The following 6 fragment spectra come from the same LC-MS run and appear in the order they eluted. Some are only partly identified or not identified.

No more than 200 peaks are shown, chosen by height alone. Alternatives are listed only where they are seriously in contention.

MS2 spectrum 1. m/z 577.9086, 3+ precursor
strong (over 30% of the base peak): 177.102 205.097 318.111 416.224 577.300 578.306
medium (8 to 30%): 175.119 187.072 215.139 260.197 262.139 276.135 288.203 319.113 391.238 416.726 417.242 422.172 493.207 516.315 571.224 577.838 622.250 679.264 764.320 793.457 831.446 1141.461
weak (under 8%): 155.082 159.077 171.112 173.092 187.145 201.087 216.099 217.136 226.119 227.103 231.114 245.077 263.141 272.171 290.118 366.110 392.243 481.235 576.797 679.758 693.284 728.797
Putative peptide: GFAVDTPEEAAEAC(cam)DK, carrying a sodium ion in place of a proton (+21.982 Da) at an undetermined site, 90%
Annotation: 171.11 AV internal; 173.09 EA-CO internal; 177.10 a2; 201.09 EA internal; 205.10 b2; 262.14 y2; 263.14 y2 isotope; 276.14 b3; 422.17 y3; 493.21 y4; 571.22 y10^2+; 622.25 y5; 679.26 y12^2+; 693.28 y6; 728.80 y13^2+; 764.32 y7; 1141.46 y10

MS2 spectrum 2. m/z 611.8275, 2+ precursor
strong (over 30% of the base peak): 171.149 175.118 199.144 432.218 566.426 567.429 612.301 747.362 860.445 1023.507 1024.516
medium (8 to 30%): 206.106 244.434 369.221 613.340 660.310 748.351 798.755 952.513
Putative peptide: VVYLSIDQER at M+1, 99%
Annotation: 171.15 a2; 175.12 y1; 199.14 b2; 432.22 y3; 747.36 y6; 860.45 y7; 1023.51 y8; 1024.52 y8 isotope

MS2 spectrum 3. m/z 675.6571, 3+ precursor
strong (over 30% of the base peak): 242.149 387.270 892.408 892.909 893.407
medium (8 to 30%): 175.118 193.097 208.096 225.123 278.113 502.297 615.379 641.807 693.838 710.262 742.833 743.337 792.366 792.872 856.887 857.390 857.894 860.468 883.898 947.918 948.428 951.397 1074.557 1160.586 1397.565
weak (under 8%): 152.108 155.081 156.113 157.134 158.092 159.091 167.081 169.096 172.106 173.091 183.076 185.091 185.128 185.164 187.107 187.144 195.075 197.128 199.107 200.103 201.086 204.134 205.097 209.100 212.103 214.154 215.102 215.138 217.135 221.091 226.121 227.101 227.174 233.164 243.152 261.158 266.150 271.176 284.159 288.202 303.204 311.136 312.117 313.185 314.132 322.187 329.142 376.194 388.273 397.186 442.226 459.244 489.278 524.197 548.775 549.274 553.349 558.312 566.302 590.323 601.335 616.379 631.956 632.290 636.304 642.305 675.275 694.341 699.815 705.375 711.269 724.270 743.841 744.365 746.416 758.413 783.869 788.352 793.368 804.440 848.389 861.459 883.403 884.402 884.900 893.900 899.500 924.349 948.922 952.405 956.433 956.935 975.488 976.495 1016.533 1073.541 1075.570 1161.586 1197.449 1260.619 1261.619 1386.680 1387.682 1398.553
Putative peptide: LQAEVSDADVDNMLDVLR + a sodium ion in place of a proton (+21.982 Da) (site open), 90%
Annotation: 158.09 y1-NH3; 169.10 VS-H2O internal; 172.11 QA-CO internal; 173.09 AE-CO internal; 175.12 y1; 183.08 AE-H2O internal; 187.11 VS internal; 200.10 QA internal; 201.09 AE internal; 214.15 a2; 215.10 VD internal; 225.12 b2-NH3; 242.15 b2; 243.15 b2 isotope; 271.18 y2-NH3; 288.20 y2; 313.19 b3; 329.14 QAE internal; 387.27 y3; 388.27 y3 isotope; 442.23 b4; 502.30 y4; 615.38 y5; 616.38 y5 isotope; 641.81 y11^2+; 642.31 y11^2+ isotope; 742.83 y13^2+; 743.34 y13^2+ isotope; 743.84 y13^2+ 2nd isotope; 746.42 y6; 792.37 y14^2+; 792.87 y14^2+ isotope; 793.37 y14^2+ 2nd isotope; 856.89 y15^2+; 857.39 y15^2+ isotope; 857.89 y15^2+ 2nd isotope; 860.47 y7; 883.40 y16-H2O^2+; 883.90 y16-NH3^2+; 884.40 y16-NH3^2+ isotope; 884.90 y16-NH3^2+ 2nd isotope; 892.41 y16^2+; 892.91 y16^2+ isotope; 893.41 y16^2+ 2nd isotope; 893.90 y16^2+ 3rd isotope; 947.92 y17-NH3^2+; 948.43 y17-NH3^2+ isotope; 948.92 y17-NH3^2+ 2nd isotope; 951.40 b9; 952.41 b9 isotope; 956.43 y17^2+; 956.94 y17^2+ isotope; 975.49 y8; 976.50 y8 isotope; 1074.56 y9

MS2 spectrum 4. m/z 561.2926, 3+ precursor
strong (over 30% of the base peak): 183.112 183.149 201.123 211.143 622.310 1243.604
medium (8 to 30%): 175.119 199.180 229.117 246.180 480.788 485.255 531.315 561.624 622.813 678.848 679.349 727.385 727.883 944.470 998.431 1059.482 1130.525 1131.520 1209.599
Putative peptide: EVPLLADYLDGVEVK plus a sodium ion in place of a proton (+21.982 Da), site not determined, 90%
Annotation: 183.15 PL-CO internal; 201.12 a2; 211.14 PL internal; 229.12 b2; 246.18 y2; 485.26 y13^3+; 531.32 y5; 622.31 y11^2+; 622.81 y11^2+ isotope; 678.85 y12^2+; 679.35 y12^2+ isotope; 727.39 y13^2+; 944.47 y8; 1059.48 y9; 1130.53 y10; 1243.60 y11

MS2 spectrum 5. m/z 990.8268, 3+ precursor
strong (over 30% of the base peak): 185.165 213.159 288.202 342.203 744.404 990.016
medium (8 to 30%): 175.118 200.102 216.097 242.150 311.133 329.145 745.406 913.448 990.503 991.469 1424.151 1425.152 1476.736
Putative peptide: LVEAQSAM(ox)AMLTTFNEVNMKPIMDLR at M+1, 20% or LVEAQSAMAMLTTFNEVNM(ox)KPIMDLR at M+1, 20% or LVEAQSAMAM(ox)LTTFNEVNMKPIMDLR at M+1, 20%
Same sequence; the site is what is uncertain.
Annotation (first sequence): 175.12 y1; 185.17 a2; 200.10 AQ internal; 213.16 b2; 216.10 QS internal; 288.20 y2; 311.13 EAQ-H2O internal; 329.15 EAQ internal; 342.20 b3; 744.40 y6; 745.41 y6 isotope

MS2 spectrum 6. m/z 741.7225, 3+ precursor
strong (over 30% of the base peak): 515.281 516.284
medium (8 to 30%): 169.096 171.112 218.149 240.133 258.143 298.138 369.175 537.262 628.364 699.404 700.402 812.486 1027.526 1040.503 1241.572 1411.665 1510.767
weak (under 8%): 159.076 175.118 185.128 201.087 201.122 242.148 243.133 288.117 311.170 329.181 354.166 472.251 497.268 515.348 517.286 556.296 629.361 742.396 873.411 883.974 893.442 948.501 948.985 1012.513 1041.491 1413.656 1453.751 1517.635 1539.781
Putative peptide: GISAEALQTFIEELAIPAEAK + a sodium ion in place of a proton (+21.982 Da) (site open), 90%
Annotation: 159.08 SA internal; 169.10 PA internal; 171.11 b2; 185.13 AL internal; 201.09 AE internal; 201.12 y2-NH3; 218.15 y2; 240.13 b3-H2O; 242.15 LQ internal; 243.13 IE internal; 258.14 b3; 298.14 PAE internal; 311.17 b4-H2O; 329.18 b4; 369.18 PAEA internal; 497.27 y5-H2O; 515.28 y5; 516.28 y5 isotope; 517.29 y5 2nd isotope; 628.36 y6; 699.40 y7; 700.40 y7 isotope; 812.49 y8; 1040.50 b10; 1411.67 b13

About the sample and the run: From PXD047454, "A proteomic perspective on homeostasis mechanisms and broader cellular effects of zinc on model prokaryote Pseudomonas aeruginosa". Sample species: Pseudomonas aeruginosa PAO1. Cell pellets lysed in HEPES/SDS, benzonase, DTT/iodoacetamide, magnetic bead (SP3-like) clean-up, trypsin digestion; C18 nanoLC 240-min gradient on Q Exactive, DDA top10 and DIA 24 m/z windows. Sample details: material: cells; medium: M9 minimal medium; time: 16 h (mid-log phase). Proteolytic enzyme: trypsin. Recorded on Q Exactive.